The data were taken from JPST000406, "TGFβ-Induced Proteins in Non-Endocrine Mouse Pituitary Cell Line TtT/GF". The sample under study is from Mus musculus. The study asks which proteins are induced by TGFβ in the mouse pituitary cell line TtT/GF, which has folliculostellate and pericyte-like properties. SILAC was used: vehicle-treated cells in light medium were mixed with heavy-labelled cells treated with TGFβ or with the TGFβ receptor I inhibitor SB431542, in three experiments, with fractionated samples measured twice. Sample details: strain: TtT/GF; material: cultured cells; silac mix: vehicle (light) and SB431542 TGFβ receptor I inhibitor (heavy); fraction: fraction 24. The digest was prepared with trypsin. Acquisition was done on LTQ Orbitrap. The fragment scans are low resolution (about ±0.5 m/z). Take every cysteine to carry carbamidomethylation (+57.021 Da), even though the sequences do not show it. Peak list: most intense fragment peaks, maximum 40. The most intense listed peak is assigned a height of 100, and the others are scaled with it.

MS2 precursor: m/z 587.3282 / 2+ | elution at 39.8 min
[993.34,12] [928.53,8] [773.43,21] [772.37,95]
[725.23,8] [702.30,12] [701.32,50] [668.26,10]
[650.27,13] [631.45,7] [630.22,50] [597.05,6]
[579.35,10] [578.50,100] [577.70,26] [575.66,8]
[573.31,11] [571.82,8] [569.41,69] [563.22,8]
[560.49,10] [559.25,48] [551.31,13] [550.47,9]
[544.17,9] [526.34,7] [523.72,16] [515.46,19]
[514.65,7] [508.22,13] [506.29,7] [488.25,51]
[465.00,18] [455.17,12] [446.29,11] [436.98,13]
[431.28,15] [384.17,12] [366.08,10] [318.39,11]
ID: GSTGVAAAAGLHR(+6)
Reliability: 99%
Also possible: none
Formula: C42[13C]6H82N18O16
Monoisotopic mass: 1172.6357 Da
Error: +5.2 ppm
Explained intensity: 68%
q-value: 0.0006
Protein match: Alpha-N-acetylglucosaminidase (Naglu, O88325)
Residues: 77-89
Neutral mass: 1172.642 Da
What each peak is: prec-H2O 2+ at 578.50, y8 at 772.37, y4 at 488.25, y6 at 630.22, y7 at 701.32, y5 at 559.25, y8 13C at 773.43, y11 2+ at 515.46, y10 2+ at 465.00, y3 at 431.28, b6-H2O at 455.17, b5-H2O at 384.17, y7 13C at 702.30, b12 at 993.34, b9-H2O at 668.26, b7 at 544.17, y10 at 928.53, b10-H2O at 725.23, y11-H2O 2+ at 506.29, b7-H2O at 526.34, b8-H2O at 597.05